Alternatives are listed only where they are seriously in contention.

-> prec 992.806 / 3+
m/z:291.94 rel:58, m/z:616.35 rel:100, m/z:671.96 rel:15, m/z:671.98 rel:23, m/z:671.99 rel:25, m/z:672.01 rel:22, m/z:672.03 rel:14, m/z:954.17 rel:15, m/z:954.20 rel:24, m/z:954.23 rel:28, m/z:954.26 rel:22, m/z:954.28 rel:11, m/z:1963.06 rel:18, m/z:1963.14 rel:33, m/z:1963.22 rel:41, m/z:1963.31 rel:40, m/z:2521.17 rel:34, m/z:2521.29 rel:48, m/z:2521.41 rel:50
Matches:
1. NGHM(+15.99)TLGDDALTAC(+57.02)TSSIISDSVPVDKR	low, 60%
Interpreted peaks: 2521.29 = y(24)

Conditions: The sample is from Schistosoma mansoni. Proteolysis was carried out with trypsin.